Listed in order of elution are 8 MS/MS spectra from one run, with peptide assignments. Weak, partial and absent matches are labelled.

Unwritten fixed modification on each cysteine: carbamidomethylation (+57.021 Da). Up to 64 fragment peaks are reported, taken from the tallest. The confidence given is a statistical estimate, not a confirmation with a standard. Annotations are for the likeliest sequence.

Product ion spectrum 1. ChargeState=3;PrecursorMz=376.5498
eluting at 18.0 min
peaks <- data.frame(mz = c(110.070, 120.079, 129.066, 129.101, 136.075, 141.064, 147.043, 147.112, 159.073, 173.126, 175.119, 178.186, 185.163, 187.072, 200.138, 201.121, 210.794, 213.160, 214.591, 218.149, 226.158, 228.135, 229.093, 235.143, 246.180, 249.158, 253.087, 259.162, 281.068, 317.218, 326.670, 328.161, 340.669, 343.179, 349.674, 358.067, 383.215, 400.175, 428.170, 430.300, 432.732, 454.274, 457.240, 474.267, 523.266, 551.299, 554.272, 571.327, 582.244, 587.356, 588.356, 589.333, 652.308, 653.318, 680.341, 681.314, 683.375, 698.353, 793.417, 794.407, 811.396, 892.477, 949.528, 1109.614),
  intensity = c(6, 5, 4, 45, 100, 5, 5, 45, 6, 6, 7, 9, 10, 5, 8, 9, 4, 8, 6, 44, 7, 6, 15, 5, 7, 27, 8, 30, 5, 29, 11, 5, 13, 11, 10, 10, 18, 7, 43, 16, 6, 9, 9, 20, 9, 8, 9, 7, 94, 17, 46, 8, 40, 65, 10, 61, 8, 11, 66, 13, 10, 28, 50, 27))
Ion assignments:
m/z 129.101: y1-H2O
m/z 147.112: y1
m/z 200.138: y2-H2O
m/z 201.121: y2-NH3
m/z 214.591: b3-NH3²⁺
m/z 218.149: y2
m/z 317.218: y3
m/z 340.669: b6-H2O²⁺
m/z 349.674: b6²⁺
m/z 428.170: b3-NH3
m/z 430.300: y4
m/z 582.244: b5-NH3
m/z 681.314: b6-NH3
m/z 793.417: b7-H2O
m/z 794.407: b7-NH3
m/z 892.477: b8-H2O
ID: QCRPGVIVAK
Estimated confidence: 85%
Not ruled out: none
Observed mass: 1126.628 Da; Order not fixed by the main ion series: Q1-V6

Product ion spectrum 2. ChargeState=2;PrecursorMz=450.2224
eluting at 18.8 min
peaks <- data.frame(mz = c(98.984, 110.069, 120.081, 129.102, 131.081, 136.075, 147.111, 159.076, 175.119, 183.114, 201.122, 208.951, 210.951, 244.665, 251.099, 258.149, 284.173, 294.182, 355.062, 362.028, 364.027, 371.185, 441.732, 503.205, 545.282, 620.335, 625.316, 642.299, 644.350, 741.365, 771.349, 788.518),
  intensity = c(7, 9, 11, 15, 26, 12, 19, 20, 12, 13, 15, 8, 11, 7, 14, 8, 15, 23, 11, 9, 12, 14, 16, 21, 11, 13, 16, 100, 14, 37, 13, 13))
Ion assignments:
m/z 110.069: imm(H)
m/z 129.102: y1-H2O
m/z 131.081: a2
m/z 147.111: y1
m/z 159.076: b2
m/z 258.149: b3
m/z 284.173: y2
m/z 371.185: y6²⁺
m/z 642.299: y5
m/z 741.365: y6
ID: SAVGWDHK
Estimated confidence: 50%
Not ruled out: none
Observed mass: 898.430 Da

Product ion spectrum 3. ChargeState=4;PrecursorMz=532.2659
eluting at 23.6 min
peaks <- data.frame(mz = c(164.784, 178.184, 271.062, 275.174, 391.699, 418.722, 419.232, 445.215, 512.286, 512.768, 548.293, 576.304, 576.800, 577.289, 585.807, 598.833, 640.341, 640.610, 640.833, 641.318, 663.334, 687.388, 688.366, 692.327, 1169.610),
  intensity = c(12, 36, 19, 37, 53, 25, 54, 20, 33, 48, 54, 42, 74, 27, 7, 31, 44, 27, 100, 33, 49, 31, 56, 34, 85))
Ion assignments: -
ID: no reliable match
Observed mass: 2125.034 Da

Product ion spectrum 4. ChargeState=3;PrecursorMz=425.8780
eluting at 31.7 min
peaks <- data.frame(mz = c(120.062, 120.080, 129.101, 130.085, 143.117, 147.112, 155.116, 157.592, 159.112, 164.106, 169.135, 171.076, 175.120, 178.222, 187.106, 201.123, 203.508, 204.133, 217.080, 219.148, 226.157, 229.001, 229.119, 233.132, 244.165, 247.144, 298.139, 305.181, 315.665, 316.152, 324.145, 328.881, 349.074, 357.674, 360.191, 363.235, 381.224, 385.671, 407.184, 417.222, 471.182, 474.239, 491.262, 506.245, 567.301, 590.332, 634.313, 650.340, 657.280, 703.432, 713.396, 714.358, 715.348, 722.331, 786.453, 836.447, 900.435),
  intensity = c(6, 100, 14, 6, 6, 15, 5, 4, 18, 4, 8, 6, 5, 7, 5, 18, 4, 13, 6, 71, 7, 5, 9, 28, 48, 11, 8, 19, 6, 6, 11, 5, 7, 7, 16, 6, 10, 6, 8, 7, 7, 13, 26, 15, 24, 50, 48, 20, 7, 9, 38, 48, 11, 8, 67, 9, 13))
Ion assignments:
m/z 120.080: imm(F)
m/z 129.101: y1-H2O
m/z 130.085: y1-NH3
m/z 147.112: y1
m/z 219.148: a2
m/z 244.165: y2
m/z 247.144: b2
m/z 298.139: int. VES-H2O
m/z 316.152: int. VES
m/z 357.674: y5²⁺
m/z 381.224: y3
m/z 471.182: int. M[Oxidation]WH
m/z 506.245: y8-H2O²⁺
m/z 567.301: y4
m/z 650.340: y5-CH4SO
m/z 900.435: y7
ID: FVESVM[Oxidation]WHPK
Estimated confidence: 98%
Not ruled out: none
Observed mass: 1274.612 Da; Order not fixed by the main ion series: F1-V2, S4-V5
Probable co-eluting peptide: M[Oxidation]LVWTGK (2+), giving y2 204.133, y3 305.181, b3 360.191, y4 491.262, y5 590.332

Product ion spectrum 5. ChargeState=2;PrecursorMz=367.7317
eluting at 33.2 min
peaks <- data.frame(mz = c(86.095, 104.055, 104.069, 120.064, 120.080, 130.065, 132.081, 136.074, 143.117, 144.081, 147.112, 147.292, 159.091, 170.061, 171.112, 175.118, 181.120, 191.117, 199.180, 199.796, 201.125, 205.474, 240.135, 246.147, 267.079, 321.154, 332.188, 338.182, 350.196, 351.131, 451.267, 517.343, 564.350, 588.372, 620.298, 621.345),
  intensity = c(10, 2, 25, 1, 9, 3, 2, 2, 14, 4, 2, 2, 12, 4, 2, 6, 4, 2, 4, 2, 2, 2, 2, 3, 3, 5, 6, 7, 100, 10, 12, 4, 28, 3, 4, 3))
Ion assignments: -
ID: unknown
Observed mass: 733.449 Da

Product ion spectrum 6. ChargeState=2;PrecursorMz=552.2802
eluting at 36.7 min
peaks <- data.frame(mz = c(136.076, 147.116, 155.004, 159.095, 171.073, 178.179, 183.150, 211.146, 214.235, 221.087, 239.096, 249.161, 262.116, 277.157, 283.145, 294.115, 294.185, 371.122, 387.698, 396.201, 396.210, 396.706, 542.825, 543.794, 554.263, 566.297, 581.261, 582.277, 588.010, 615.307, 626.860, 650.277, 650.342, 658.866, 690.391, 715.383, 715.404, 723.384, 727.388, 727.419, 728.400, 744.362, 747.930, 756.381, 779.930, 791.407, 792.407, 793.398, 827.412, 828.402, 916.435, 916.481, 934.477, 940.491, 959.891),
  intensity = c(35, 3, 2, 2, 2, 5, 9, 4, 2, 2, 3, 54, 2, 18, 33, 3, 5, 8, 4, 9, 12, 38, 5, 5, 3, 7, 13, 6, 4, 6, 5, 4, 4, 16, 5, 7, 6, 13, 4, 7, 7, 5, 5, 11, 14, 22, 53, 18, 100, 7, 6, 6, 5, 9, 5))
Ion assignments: -
ID: no confident match
Observed mass: 1102.546 Da

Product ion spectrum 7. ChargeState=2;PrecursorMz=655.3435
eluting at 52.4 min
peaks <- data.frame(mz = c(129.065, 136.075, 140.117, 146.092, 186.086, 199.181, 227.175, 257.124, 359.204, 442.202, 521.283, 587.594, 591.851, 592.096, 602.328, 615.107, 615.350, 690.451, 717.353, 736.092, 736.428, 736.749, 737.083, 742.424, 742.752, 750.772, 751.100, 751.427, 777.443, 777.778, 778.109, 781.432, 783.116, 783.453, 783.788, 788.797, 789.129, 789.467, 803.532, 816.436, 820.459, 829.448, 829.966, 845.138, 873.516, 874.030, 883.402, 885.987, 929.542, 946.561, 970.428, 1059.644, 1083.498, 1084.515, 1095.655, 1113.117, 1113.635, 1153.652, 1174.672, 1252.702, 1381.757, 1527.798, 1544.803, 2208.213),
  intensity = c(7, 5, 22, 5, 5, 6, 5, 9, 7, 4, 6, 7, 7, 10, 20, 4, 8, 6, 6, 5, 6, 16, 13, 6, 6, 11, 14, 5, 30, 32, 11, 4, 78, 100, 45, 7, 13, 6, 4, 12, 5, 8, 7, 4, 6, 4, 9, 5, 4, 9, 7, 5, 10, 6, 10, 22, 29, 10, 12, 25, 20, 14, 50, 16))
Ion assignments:
m/z 136.075: imm(Y)
m/z 199.181: a2
m/z 227.175: b2
m/z 442.202: y7²⁺
m/z 883.402: y7
m/z 970.428: y8
m/z 1083.498: y9
ID: LIISPDEGFYR
Estimated confidence: 30%
Not ruled out: none
Observed mass: 1308.672 Da

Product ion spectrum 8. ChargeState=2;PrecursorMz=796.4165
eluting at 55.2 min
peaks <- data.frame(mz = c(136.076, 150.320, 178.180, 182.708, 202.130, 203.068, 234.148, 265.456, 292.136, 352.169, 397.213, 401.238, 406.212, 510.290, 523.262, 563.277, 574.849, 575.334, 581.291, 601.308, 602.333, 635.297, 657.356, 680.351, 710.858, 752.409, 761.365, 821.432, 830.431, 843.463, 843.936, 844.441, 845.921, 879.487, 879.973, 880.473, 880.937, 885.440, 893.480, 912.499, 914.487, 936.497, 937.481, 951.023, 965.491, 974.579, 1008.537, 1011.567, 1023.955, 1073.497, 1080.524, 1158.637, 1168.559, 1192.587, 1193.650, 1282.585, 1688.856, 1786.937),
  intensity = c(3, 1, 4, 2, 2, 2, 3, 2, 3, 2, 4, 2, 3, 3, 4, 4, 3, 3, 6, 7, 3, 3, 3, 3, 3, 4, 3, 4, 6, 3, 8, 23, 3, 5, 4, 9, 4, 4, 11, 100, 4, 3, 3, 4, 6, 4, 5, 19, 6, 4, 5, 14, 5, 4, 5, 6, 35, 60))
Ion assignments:
m/z 234.148: y2
m/z 563.277: b5-H2O
m/z 581.291: b5
m/z 680.351: b6
m/z 752.409: y13-NH3²⁺
m/z 912.499: y8
m/z 1011.567: y9
m/z 1158.637: y10
ID: AQHPFVEEGHLLSK
Estimated confidence: 30%
Not ruled out: none
Observed mass: 1590.818 Da

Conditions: Species sampled: Drosophila melanogaster. The sample: strain: S2 cells; material: nuclear extract; extract: immunoprecipitation eluate. Enzyme: trypsin. The mass spectrometer used for acquisition was Orbitrap Fusion Lumos.